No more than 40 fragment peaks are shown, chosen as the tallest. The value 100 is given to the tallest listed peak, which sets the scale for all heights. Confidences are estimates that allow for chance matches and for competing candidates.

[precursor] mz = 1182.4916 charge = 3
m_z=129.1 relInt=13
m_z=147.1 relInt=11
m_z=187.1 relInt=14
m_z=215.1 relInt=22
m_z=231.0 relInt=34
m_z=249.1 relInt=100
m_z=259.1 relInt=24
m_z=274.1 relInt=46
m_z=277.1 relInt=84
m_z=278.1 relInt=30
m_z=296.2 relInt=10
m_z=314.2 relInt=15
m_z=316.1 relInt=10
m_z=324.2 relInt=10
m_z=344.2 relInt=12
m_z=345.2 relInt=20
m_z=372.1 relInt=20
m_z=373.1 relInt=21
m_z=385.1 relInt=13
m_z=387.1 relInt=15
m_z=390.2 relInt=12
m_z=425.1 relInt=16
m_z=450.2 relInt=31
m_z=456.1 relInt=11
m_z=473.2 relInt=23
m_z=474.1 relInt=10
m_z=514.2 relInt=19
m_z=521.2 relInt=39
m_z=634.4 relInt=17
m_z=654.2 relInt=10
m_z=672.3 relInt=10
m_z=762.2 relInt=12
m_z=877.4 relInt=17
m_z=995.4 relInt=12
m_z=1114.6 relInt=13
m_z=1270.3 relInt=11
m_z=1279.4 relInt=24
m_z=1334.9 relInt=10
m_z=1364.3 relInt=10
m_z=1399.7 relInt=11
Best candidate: none found

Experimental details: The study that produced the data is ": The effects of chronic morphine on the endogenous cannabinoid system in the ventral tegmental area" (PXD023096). Organism(s): Rattus norvegicus. Sample conditions: strain: Sprague Dawley; material: ventral tegmental area tissue; extract: RIPA lysate, SDS-PAGE in-gel trypsin digest. The measurements were made on Orbitrap Fusion Lumos. MS2 resolution: low (0.5 m/z tolerance).